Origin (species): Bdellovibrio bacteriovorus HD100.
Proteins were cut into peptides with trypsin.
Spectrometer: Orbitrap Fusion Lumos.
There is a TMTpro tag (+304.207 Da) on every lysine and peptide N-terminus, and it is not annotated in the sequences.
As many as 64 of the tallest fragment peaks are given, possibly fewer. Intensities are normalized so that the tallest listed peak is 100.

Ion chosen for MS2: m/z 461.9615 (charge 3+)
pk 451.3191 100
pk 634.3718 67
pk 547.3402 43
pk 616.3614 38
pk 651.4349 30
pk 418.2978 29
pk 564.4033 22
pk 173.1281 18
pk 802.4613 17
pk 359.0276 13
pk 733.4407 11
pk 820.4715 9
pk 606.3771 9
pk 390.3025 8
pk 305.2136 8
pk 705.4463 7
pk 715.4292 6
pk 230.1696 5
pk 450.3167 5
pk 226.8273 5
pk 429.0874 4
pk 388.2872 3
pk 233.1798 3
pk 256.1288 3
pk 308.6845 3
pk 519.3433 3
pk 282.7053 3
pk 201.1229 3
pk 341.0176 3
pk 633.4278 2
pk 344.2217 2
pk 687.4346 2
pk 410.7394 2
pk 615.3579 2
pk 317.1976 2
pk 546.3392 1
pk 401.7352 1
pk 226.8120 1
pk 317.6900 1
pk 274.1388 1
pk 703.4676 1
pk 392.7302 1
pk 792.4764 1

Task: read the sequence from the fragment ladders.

At charge 3+, a precursor m/z of 461.9615 gives a neutral mass of 1382.863 Da.

With water plus a proton (19.018) as the starting point, the y ladder from the C-terminus reads:
y1 451.3191: +432.3013 = K(+304.21)
y2 564.4033: +113.0842 = L/I
y3 651.4349: +87.0316 = S
Intact peptide (MH+) less the final y ion: 732.44 = a gap that this step does not resolve

b ladder as read from the N-terminus, with a proton (1.007) as the base:
b1 418.2978: +417.2905 = L/I with the terminal +304.21
b2 547.3402: +129.0424 = E
b3 634.3718: +87.0316 = S
b4 733.4407: +99.0689 = V
b5 820.4715: +87.0308 = S
Remaining mass between the last b ion and MH+ - H2O: 545.39 = possibly K(+304.21) + L/I (order not shown)

IESVSLK, calculated mass 1382.863 Da, is the peptide that was matched. Note that the steps do not separate L from I.

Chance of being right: 0.98
Labelled peaks:
  451.32 y1
  564.40 y2
  282.71 y2^2
  651.43 y3
  418.30 b1
  547.34 b2
  634.37 b3
  733.44 b4
  820.47 b5
  633.43 y3-H2O
  616.36 b3-H2O
  715.43 b4-H2O
  802.46 b5-H2O
  390.30 a1
  519.34 a2
  606.38 a3
  705.45 a4
  792.48 a5
  173.13 SL-CO internal
  201.12 SL internal
  256.13 SVS-H2O internal
  274.14 SVS internal
  305.21 tag ion